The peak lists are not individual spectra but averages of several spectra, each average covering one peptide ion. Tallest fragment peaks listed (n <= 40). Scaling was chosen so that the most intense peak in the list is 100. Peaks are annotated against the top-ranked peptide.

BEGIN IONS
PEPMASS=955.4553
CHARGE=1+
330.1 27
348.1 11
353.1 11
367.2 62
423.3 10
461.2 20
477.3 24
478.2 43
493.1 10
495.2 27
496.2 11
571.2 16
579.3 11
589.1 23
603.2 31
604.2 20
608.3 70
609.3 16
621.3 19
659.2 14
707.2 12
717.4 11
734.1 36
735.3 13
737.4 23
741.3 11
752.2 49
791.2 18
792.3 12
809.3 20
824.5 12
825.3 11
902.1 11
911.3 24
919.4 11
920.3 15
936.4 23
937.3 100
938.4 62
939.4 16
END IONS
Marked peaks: 367.2 [y3 +YGK] | 495.2 [y4 +Q] | 608.3 [y5 +L] | 737.4 [y6 +E] | 348.1 [b3 +MSE] | 461.2 [b4 +L] | 752.2 [b6 +QY] | 809.3 [b7 +G] | 478.2 [y4-NH3] | 571.2 [b5-H2O] | 791.2 [b7-H2O] | 937.3 [precursor-H2O] | 496.2 [y4 iso1] | 609.3 [y5 iso1]
Best match: MSELQYGK, probability 99%
Modifications: none
Bonds covered: 6 of 7
From protein: Chaperone protein ClpB (clpB, P63284)
Taxon: Escherichia coli

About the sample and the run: The sample was sourced from Escherichia coli. Fragmentation used: CID. Fragment tolerance: 0.5 m/z.